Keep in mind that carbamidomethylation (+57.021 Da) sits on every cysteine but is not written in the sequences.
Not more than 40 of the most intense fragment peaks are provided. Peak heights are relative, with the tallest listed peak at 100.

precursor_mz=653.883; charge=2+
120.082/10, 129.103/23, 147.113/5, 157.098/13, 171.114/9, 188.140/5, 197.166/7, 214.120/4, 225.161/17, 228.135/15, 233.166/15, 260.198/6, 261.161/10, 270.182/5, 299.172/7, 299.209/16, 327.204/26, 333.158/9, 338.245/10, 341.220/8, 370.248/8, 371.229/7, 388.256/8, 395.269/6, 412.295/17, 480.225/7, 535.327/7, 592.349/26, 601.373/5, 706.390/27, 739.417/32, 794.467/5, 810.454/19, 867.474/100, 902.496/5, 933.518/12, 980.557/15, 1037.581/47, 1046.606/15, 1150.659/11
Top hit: GVLGLGAFGFQLK 99%
Modifications: none
Molecular formula: C63H99N15O15
Theoretical neutral mass: 1305.7445 Da
Protein: 3'(2'),5'-bisphosphate nucleotidase 1 (BPNT1, O95861)
Organism: Homo sapiens
Observed mass: 1305.751 Da
Order not fixed by the main ion series: G1-V2
Fragment annotation:
147.113  y1
260.198  y2
388.256  y3
535.327  y4
592.349  y5
739.417  y6
810.454  y7
867.474  y8
980.557  y9
1037.581  y10
1150.659  y11
157.098  b2
270.182  b3
327.204  b4
370.248  y3-H2O
371.229  y3-NH3
129.103  a2
299.209  a4
171.114  int. LG
228.135  int. GLG
299.172  int. GLGA
333.158  int. GFQ
341.220  int. LGLG
480.225  int. FGFQ
120.082  immonium F

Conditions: The sample is from Homo sapiens. These are HCD spectra.